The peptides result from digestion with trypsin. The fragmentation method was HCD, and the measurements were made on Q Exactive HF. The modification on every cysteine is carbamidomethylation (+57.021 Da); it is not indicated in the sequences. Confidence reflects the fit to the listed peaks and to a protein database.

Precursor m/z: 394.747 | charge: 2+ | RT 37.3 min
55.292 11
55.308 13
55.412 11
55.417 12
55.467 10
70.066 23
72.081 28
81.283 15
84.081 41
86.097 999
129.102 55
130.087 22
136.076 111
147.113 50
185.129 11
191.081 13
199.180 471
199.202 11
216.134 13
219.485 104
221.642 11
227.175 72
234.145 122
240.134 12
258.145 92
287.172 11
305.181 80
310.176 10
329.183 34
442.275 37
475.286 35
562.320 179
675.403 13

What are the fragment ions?
147.113 = y1+; 234.145 = y2+; 305.181 = y3+; 475.286 = y5+; 562.320 = y6+; 675.403 = y7+; 227.175 = b2+; 129.102 = y1-H2O+; 130.087 = y1-NH3+; 216.134 = y2-H2O+; 287.172 = y3-H2O+; 199.180 = a2+; 185.129 = internal LA; 240.134 = internal LSG-H2O; 258.145 = internal LSG; 329.183 = internal SGLA; 84.081 = imm. K-NH3; 86.097 = imm. L/I

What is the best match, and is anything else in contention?
LLSGLASK
Confidence: high

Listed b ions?
b2.